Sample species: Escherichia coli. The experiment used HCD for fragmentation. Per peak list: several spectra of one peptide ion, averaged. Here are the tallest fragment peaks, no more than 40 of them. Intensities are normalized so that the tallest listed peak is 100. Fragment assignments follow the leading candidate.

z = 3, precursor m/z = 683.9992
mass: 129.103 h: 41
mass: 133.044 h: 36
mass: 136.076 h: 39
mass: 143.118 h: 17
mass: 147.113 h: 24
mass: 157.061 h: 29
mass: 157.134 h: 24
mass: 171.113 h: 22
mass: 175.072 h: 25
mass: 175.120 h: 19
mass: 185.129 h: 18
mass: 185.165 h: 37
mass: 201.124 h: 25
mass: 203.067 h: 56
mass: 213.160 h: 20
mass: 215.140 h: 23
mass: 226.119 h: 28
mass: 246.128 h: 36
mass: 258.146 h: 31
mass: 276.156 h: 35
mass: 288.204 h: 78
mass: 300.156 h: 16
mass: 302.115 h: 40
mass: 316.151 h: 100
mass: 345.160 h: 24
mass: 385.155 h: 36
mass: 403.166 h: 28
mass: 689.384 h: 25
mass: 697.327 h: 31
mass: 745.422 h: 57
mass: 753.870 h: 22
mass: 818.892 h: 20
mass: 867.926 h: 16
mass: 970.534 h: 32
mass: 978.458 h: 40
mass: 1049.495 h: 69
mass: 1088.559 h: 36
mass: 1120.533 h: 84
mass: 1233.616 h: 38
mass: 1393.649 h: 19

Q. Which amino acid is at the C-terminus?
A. Lysine (K)

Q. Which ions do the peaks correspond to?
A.
- y1 +K, 147.113
- y2 +E, 276.156
- y6, 689.384
- y8 +C(cam)E, 978.458
- y9 +A, 1049.495
- y10 +A, 1120.533
- y11 +L, 1233.616
- y12 +C(cam), 1393.649
- y12^2+, 697.327
- y13^2+ +L, 753.870
- y15^2+ +VE, 867.926
- b2 +SD, 203.067
- b3 +L, 316.151
- y1-H2O, 129.103
- y2-H2O, 258.146
- a2, 175.072
- internal-LA-CO, 157.134
- internal-LA, 185.129
- internal-LV-CO, 185.165
- internal-LV, 213.160
- internal-C(cam)LA, 345.160
- internal-ELC(cam)-H2O, 385.155
- internal-ELC(cam), 403.166
- immonium C(cam), 133.044

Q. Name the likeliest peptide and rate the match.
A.
- SDLVELC(cam)LAAC(cam)EGKLDEK (very high, 99%)

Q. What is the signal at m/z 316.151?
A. Peak at m/z 316.151, assigned b3: the first 3 residues (SDL), charge 1+.

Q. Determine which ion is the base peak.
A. Identity of m/z 316.151: b3 - the first 3 residues (SDL), charge 1+.

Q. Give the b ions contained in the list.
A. b2 and b3.

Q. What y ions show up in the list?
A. y1, y2, y6, y8, y9, y10, y11, y12, y13 and y15.